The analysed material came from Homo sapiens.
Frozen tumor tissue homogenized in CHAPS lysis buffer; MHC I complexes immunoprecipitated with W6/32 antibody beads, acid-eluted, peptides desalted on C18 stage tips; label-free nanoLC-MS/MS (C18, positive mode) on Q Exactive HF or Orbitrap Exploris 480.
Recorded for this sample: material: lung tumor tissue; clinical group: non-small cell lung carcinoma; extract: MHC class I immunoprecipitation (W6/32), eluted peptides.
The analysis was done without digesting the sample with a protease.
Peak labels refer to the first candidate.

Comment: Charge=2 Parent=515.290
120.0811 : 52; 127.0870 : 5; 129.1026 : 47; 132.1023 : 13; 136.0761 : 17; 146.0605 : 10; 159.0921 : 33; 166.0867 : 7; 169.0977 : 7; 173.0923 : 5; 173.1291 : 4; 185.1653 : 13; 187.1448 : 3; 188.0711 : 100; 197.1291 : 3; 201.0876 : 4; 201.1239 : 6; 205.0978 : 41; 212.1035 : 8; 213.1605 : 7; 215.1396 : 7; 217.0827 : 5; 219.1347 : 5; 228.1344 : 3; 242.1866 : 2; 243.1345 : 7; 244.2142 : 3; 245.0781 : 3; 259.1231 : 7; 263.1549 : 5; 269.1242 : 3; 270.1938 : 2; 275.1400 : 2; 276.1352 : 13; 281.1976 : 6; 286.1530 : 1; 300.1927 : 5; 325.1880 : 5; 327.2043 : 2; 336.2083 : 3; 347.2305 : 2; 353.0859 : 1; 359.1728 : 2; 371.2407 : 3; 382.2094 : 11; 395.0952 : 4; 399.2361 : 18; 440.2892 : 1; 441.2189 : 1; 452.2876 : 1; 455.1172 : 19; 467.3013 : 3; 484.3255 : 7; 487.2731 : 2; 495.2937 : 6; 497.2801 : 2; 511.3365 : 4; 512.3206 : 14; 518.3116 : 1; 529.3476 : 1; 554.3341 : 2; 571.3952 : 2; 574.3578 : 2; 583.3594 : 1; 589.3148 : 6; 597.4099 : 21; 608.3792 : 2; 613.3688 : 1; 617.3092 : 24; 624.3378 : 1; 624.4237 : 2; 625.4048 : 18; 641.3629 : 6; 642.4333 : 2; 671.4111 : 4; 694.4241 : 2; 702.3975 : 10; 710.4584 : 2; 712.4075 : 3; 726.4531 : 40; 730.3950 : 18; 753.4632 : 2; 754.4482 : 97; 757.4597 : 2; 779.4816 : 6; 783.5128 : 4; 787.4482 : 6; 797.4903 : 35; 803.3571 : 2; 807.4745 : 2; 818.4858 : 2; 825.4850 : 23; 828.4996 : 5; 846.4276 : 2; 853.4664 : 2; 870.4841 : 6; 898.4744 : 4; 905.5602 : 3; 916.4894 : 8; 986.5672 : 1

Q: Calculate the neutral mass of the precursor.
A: Computed: 1028.565 Da. Method: (m/z − 1.00728) × 2.

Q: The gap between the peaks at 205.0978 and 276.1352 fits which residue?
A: The gap equals 71.0374 and corresponds to alanine (A), which has a residue mass of 71.0371.

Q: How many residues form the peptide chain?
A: A total of 8 residues.

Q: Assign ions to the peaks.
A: 205.0978 (y1 +W), 276.1352 (y2 +A), 787.4482 (y6), 916.4894 (y7 +E), 243.1345 (b2 +IE), 399.2361 (b3 +R), 512.3206 (b4 +I), 625.4048 (b5 +L), 754.4482 (b6 +E), 825.4850 (b7 +A), 898.4744 (y7-H2O), 382.2094 (b3-NH3), 495.2937 (b4-NH3), 608.3792 (b5-NH3), 807.4745 (b7-H2O), 215.1396 (a2), 371.2407 (a3), 484.3255 (a4), 597.4099 (a5), 726.4531 (a6), 797.4903 (a7), 159.0921 (immonium W)

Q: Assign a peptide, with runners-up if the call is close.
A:
- IERILEAW (99%)

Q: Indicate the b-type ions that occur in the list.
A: b2, b3, b4, b5, b6 and b7.

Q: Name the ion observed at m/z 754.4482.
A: The annotation at m/z 754.4482 is b6, which stands for the first 6 residues (IERILE), charge 1+.

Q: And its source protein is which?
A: Serine/threonine-protein phosphatase 6 regulatory subunit 3 (PPP6R3, Q5H9R7), residues 434 to 441.

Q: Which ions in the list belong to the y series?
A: y1, y2, y6 and y7.